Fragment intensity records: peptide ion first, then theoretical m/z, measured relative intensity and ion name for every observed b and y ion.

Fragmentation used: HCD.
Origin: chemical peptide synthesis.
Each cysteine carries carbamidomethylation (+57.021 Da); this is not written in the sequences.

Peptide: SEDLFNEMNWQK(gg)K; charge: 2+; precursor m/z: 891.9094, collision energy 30
147.113,30 <y1>
217.082,210 <b2>
332.109,999 <b3>
389.251,450 <y2>
445.193,210 <b4>
517.309,160 <y3>
592.261,60 <b5>
669.817,40 <y9++>
703.389,190 <y4>
706.304,30 <b6>
726.359,30 <y10++>
783.872,30 <y11++>
817.432,200 <y5>
835.347,90 <b7>
948.472,240 <y6>
966.387,20 <b8>
1077.515,190 <y7>
1080.430,10 <b9>
1191.557,330 <y8>
1266.510,20 <b10>
1338.626,220 <y9>
1394.568,10 <b11>
1451.710,30 <y10>
1566.737,20 <y11>

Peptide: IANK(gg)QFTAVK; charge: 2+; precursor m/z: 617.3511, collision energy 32
147.113,939 <y1>
185.128,589 <b2>
246.181,420 <y2>
299.171,160 <b3>
317.218,380 <y3>
418.266,529 <y4>
468.269,500 <y7++>
525.291,599 <y8++>
541.309,210 <b4>
560.809,659 <y9++>
565.334,879 <y5>
693.393,999 <y6>
917.484,70 <b7>
935.531,719 <y7>
988.521,210 <b8>
1049.574,949 <y8>
1087.589,140 <b9>
1120.611,759 <y9>

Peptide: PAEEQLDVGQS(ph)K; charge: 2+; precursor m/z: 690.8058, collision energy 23
147.113,190 <y1>
169.097,519 <b2>
298.140,430 <b3>
314.111,200 <y2>
427.182,569 <b4>
499.191,749 <y4>
555.241,430 <b5>
598.260,949 <y5>
668.325,619 <b6>
713.287,699 <y6>
783.352,999 <b7>
826.371,460 <y7>
882.420,569 <b8>
954.429,130 <y8>
1067.500,140 <b10>
1083.472,290 <y9>
1212.514,350 <y10>
1283.552,230 <y11>

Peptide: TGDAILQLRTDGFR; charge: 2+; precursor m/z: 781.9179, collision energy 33
159.076,30 <b2>
175.119,260 <y1>
274.103,200 <b3>
322.187,20 <y2>
345.140,280 <b4>
379.209,839 <y3>
432.738,10 <y7++>
458.225,130 <b5>
494.236,30 <y4>
496.767,10 <y8++>
553.309,40 <y9++>
571.309,30 <b6>
595.283,80 <y5>
609.851,30 <y10++>
645.370,999 <y11++>
699.367,20 <b7>
702.883,70 <y12++>
731.394,20 <y13++>
812.451,20 <b8>
968.552,40 <b9>
992.527,10 <y8>
1069.600,20 <b10>
1105.611,20 <y9>
1184.627,529 <b11>
1241.648,20 <b12>
1388.717,60 <b13>

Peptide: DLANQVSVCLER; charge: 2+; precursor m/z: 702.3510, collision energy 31
175.119,140 <y1>
229.118,450 <b2>
300.155,150 <b3>
304.162,70 <y2>
414.198,100 <b4>
417.246,70 <y3>
542.257,110 <b5>
577.276,280 <y4>
641.325,40 <b6>
676.345,150 <y5>
763.377,999 <y6>
862.445,569 <y7>
990.504,220 <y8>
1104.547,200 <y9>
1175.584,110 <y10>

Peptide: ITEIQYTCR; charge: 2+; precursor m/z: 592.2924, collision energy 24
175.119,30 <y1>
215.139,450 <b2>
335.150,90 <y2>
344.182,390 <b3>
364.163,30 <y5++>
420.705,60 <y6++>
436.197,250 <y3>
457.266,170 <b4>
485.227,60 <y7++>
535.750,210 <y8++>
585.324,100 <b5>
599.261,649 <y4>
727.319,999 <y5>
748.388,30 <b6>
840.403,539 <y6>
969.446,819 <y7>
1070.494,330 <y8>

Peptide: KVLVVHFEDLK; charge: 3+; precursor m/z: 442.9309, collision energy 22
147.113,70 <y1>
228.171,30 <b2>
260.197,709 <y2>
338.729,70 <b6++>
394.701,30 <y6++>
412.263,10 <b7++>
440.323,30 <b4>
444.235,30 <y7++>
476.784,20 <b8++>
493.769,40 <y8++>
504.266,30 <y4>
534.298,999 <b9++>
539.392,50 <b5>
550.311,240 <y9++>
590.840,30 <b10++>
599.845,250 <y10++>
651.335,100 <y5>
676.450,20 <b6>
788.394,40 <y6>
887.462,20 <y7>
986.531,20 <y8>

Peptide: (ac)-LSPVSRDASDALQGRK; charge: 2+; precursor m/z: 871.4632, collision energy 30
147.113,30 <y1>
303.214,10 <y2>
340.187,20 <b3>
360.235,40 <y3>
439.255,30 <b4>
488.294,30 <y4>
601.378,20 <y5>
608.823,20 <y11++>
652.339,40 <y12++>
672.415,999 <y6>
682.388,80 <b6>
750.400,80 <y14++>
787.442,30 <y7>
793.916,40 <y15++>
797.415,300 <b7>
798.410,609 <b15++>
868.452,20 <b8>
874.474,40 <y8>
945.511,250 <y9>
955.484,30 <b9>
1060.538,90 <y10>
1070.511,859 <b10>
1141.548,60 <b11>
1254.632,60 <b12>
1382.691,50 <b13>
1439.713,20 <b14>

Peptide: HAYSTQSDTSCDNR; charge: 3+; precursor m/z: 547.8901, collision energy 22
209.103,284 <b2>
326.129,252 <y5++>
344.656,315 <b6++>
388.172,473 <b7++>
404.189,242 <y3>
459.199,221 <b4>
477.683,210 <y8++>
496.209,579 <b9++>
560.246,442 <b5>
564.219,673 <y4>
651.252,999 <y5>
688.305,505 <b6>
752.299,589 <y6>
867.326,410 <y7>
890.364,252 <b8>
954.358,662 <y8>

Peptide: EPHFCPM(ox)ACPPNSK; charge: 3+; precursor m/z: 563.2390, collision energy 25
234.145,20 <y2>
271.650,100 <y5++>
336.134,10 <b5++>
348.188,10 <y3>
351.666,50 <y6++>
384.660,80 <b6++>
445.241,70 <y4>
458.178,160 <b7++>
493.697,160 <b8++>
509.228,170 <y9++>
542.293,999 <y5>
573.712,60 <b9++>
671.261,100 <b5>
702.324,220 <y6>
731.307,20 <y12++>
773.361,240 <y7>
915.349,30 <b7>
920.396,20 <y8>
986.386,80 <b8>
1146.417,20 <b9>

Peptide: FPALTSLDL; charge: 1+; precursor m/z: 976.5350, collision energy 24
245.128,40 <b2>
316.166,90 <b3>
360.213,10 <y3>
429.250,300 <b4>
447.245,20 <y4>
530.297,440 <b5>
548.293,120 <y5>
617.329,240 <b6>
661.377,180 <y6>
730.413,679 <b7>
732.414,40 <y7>
829.467,110 <y8>
845.440,999 <b8>

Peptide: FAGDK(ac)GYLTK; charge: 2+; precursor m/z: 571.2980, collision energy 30
147.113,100 <y1>
219.113,400 <b2>
248.160,160 <y2>
276.134,40 <b3>
361.245,110 <y3>
376.221,50 <y6++>
433.735,40 <y7++>
462.245,130 <y8++>
497.764,210 <y9++>
524.308,50 <y4>
561.267,20 <b5>
581.329,250 <y5>
618.288,10 <b6>
751.435,230 <y6>
781.352,20 <b7>
866.462,110 <y7>
894.436,10 <b8>
923.483,999 <y8>
994.520,300 <y9>

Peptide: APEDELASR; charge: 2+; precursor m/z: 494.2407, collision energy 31
169.097,90 <b2>
175.119,20 <y1>
262.151,30 <y2>
298.140,30 <b3>
333.188,80 <y3>
413.167,20 <b4>
446.272,80 <y4>
458.722,999 <y8++>
575.315,80 <y5>
690.342,220 <y6>
819.384,260 <y7>
916.437,40 <y8>

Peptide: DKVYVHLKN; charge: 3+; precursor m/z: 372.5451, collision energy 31
133.061,999 <y1>
244.129,649 <b2>
256.153,500 <y4++>
261.156,679 <y2>
305.687,190 <y5++>
343.198,470 <b3>
371.698,200 <b6++>
374.240,480 <y3>
387.219,300 <y6++>
428.240,270 <b7++>
436.753,330 <y7++>
506.261,440 <b4>
511.299,859 <y4>
605.329,210 <b5>
610.367,549 <y5>
742.388,170 <b6>
773.430,420 <y6>
855.472,70 <b7>